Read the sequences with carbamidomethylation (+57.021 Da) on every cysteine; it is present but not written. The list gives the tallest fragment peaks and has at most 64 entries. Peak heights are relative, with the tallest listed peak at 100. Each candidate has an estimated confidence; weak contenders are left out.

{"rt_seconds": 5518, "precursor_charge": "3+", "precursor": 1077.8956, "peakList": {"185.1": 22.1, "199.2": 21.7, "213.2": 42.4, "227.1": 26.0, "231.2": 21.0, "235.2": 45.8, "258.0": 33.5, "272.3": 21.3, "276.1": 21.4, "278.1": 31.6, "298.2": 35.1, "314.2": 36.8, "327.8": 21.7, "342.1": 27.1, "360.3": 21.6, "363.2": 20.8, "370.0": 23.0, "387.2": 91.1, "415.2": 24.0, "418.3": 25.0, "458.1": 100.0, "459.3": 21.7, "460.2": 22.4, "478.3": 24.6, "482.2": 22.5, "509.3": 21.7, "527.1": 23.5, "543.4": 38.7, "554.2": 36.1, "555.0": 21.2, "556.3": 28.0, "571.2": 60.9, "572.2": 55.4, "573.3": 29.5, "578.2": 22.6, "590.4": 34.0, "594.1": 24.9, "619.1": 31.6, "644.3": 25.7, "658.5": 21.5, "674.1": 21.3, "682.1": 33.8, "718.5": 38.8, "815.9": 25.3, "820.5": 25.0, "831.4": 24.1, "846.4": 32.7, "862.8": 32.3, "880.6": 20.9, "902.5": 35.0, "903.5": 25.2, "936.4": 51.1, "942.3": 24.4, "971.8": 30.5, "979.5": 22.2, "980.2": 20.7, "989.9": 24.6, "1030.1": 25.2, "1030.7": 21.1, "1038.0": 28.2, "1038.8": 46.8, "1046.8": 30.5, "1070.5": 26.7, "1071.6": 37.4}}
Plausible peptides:
#1 ETETEVLLLEHDVPHQPFSQAVLSFLPR	90%
Monoisotopic mass: 3230.6612 Da | Protein: Exosome complex exonuclease RRP44 (Dis3, Q9CSH3) | Location: 427-454 | Taxon: Mus musculus | Neutral mass: 3230.665 Da
Ion assignments: {"b2 or b4²⁺": 231.2, "y2": 272.3, "b3-H2O": 342.1, "b5": 590.4, "y5": 619.1, "y7": 831.4, "y15²⁺": 862.8, "y8": 902.5, "y8 isotope": 903.5, "b16²⁺": 936.4, "y9": 1030.7, "y18²⁺": 1038.0}

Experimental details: The specimen is from Mus musculus. Conditions of this sample: material: oncogene-expressing (E1A, HRas G12V) mouse embryonic fibroblasts; genotype: Rnf144b knockdown (shRNA); medium: DMEM with 10% FBS. Peptides were produced with trypsin as the protease. Tandem mass spectra were obtained on Orbitrap Eclipse by means of HCD fragmentation. The fragment scans are low resolution (about ±0.5 m/z).